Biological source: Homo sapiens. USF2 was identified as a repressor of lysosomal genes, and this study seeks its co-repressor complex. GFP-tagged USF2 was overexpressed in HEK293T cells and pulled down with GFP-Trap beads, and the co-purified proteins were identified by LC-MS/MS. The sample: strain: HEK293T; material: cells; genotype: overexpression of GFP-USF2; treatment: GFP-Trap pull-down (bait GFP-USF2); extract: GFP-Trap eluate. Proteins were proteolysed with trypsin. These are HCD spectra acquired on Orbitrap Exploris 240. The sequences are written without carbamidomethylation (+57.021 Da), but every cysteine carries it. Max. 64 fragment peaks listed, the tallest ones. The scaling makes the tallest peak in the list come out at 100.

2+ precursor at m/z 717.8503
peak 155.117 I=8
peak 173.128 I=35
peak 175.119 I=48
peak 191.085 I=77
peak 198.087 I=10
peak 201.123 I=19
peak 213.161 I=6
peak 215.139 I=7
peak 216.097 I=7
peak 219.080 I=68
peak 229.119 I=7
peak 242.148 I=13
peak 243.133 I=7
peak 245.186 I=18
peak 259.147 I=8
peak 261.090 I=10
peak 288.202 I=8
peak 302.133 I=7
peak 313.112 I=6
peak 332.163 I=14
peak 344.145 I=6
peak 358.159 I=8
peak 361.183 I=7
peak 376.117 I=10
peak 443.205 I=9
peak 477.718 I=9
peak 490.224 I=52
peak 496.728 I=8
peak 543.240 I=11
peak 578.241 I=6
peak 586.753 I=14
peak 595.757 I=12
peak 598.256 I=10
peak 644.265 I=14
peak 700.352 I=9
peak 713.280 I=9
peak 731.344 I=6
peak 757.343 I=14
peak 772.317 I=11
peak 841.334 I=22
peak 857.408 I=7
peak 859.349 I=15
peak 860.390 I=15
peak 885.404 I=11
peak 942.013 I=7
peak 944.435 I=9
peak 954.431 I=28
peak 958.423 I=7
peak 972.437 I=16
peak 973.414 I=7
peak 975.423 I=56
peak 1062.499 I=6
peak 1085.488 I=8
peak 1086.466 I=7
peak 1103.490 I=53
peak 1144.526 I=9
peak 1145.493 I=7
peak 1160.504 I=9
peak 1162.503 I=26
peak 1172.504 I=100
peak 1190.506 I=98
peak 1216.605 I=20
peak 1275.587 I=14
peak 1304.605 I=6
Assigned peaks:
mz,ion
245.186,y2+ +IL
1216.605,y10+
219.080,b2+ +SM
332.163,b3+ +L
731.344,b6+ +QDR
860.390,b7+ +E
975.423,b8+ +D
1103.490,b9+ +Q
1190.506,b10+ +S
595.757,b10++
1086.466,b9-NH3+
543.240,b9-H2O++
1172.504,b10-H2O+
586.753,b10-H2O++
191.085,a2+
173.128,internal SI-CO
198.087,internal QS-H2O
201.123,internal SI
216.097,internal QS
242.148,internal LQ
Interpretation: SMLQDREDQSIL
How sure: firm
Modifications: none; Error: +2.8 ppm; Explained intensity: 56%; Bond coverage: 7 of 11; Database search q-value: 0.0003; Residues whose order the peaks leave open: S1-M2, Q4-R6